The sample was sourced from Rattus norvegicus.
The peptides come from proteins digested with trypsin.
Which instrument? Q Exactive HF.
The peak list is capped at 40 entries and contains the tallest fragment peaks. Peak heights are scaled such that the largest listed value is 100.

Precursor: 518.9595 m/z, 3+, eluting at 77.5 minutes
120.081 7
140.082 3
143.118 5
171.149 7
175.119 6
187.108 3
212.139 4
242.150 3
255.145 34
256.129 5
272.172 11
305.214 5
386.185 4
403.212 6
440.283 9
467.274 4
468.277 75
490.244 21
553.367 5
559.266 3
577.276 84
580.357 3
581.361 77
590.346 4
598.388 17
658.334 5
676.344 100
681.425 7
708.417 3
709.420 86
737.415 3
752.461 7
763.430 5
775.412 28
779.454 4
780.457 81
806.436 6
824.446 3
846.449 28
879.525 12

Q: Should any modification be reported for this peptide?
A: Yes. To report: a TMTpro tag on the N-terminus.

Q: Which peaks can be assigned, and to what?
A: 175.119 y1 +R, 272.172 y2 +P, 403.212 y3 +M, 490.244 y4 +S, 577.276 y5 +S, 676.344 y6 +V, 775.412 y7 +V, 846.449 y8 +A, 468.277 b1 +[TMTpro]-Y, 581.361 b2 +L, 709.420 b3 +Q, 780.457 b4 +A, 879.525 b5 +V, 255.145 y2-NH3, 386.185 y3-NH3, 559.266 y5-H2O, 658.334 y6-H2O, 763.430 b4-NH3, 440.283 a1, 553.367 a2, 681.425 a3, 752.461 a4, 187.108 int. VS, 242.150 int. LQ, 305.214 tag ion

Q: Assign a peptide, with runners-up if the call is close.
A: [TMTpro]-YLQAVVSSMPR
Match probability: 99%
Other contenders: nothing close

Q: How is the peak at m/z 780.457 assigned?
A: The peak at m/z 780.457 is the ion b4, which here means the first 4 residues (YLQA), charge 1+.

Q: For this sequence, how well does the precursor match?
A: That is an error of +0.4 ppm, since the calculated m/z is 518.9593.